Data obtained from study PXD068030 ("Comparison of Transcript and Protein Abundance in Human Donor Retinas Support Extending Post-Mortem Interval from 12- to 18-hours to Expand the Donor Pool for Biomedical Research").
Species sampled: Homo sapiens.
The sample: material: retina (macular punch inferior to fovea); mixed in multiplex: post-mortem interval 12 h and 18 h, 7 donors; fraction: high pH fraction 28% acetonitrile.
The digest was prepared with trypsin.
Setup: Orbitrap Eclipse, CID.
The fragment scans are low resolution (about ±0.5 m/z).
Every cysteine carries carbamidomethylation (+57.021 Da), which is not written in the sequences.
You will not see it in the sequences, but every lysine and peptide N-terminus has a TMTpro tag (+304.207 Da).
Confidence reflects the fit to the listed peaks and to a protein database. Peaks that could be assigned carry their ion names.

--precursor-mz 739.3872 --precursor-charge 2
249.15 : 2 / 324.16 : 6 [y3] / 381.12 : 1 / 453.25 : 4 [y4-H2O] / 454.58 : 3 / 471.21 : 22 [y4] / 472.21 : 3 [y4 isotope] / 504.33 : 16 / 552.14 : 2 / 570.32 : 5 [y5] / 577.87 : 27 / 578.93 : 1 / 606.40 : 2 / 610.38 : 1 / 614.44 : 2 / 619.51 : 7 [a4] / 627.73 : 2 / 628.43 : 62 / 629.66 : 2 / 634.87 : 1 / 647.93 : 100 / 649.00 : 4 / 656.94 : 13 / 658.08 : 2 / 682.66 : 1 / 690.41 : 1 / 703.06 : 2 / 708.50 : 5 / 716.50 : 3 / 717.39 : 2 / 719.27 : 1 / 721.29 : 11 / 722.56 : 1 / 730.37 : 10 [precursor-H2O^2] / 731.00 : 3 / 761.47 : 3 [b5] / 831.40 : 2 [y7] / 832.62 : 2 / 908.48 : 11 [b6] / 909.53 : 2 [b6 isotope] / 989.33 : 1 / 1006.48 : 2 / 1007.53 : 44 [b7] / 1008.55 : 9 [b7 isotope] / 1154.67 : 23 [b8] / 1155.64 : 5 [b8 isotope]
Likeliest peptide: GGDINFVFTGF
Chance of being right: 99%
Formula: C64[13C]7H101N13[15N]2O19 | Monoisotopic mass: 1476.7574 Da | Precursor error: +1.7 ppm | Matched intensity: 36% | Backbone bonds with an ion: 5 of 10 | Neutral mass: 1476.760 Da | Peptide ends: one end was not made by the enzyme | Residues the ladder does not order: G1-I4, T9-F11